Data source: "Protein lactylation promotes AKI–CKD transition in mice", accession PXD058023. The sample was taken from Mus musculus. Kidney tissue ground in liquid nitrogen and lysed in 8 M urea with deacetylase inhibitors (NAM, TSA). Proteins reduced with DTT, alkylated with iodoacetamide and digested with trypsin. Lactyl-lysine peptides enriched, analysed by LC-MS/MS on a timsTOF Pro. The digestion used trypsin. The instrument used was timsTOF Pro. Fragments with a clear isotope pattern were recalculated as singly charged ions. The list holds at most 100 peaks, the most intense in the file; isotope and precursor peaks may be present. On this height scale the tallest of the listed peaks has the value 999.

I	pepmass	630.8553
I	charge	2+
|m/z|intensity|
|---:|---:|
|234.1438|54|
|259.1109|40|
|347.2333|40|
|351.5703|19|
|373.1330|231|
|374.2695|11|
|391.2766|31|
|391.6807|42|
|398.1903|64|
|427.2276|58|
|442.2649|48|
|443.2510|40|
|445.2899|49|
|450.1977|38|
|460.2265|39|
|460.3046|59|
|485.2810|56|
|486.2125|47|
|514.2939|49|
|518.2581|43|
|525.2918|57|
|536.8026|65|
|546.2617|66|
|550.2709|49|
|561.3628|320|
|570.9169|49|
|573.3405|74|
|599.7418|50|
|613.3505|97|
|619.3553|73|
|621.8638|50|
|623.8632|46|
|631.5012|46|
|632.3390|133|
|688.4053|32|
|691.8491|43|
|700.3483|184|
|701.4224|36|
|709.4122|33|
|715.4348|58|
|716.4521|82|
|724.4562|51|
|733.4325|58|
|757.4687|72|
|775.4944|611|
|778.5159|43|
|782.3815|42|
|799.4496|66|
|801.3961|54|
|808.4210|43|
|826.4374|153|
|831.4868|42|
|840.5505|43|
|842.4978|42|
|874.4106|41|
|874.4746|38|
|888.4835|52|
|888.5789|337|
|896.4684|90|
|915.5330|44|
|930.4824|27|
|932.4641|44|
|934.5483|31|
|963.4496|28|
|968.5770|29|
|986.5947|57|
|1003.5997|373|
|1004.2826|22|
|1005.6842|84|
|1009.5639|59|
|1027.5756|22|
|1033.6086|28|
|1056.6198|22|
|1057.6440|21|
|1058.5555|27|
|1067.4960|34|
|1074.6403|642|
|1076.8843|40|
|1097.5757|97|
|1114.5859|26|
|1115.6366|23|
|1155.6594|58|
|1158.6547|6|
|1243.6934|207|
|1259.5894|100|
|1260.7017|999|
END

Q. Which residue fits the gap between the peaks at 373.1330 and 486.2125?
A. Subtraction gives 113.0795, which matches the residue mass of leucine or isoleucine (L/I) (113.0841).

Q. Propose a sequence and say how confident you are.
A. DAADLK(+86.04)TLLSK, 0.90

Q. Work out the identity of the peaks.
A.
- y2, 234.1438
- y3, 347.2333
- y4, 460.3046
- y5, 561.3628
- y6, 775.4944
- y7, 888.5789
- y8, 1003.5997
- y9, 1074.6403
- y10^2, 573.3405
- b4, 373.1330
- b5, 486.2125
- b6, 700.3483
- b7, 801.3961
- b9, 1027.5756
- b9^2, 514.2939
- b10, 1114.5859
- y6-18, 757.4687
- y8-17, 986.5947
- y9-18, 1056.6198
- b8-18, 896.4684
- b9-18, 1009.5639
- b10-17, 1097.5757
- precursor, 1260.7017
- internal DLK(+86.04), 443.2510

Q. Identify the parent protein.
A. Sarcolemmal membrane-associated protein (Slmap, Q3URD3), residues 749 to 759.

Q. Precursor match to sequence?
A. The mass error is -1.0 ppm, as the calculated m/z is 630.8559.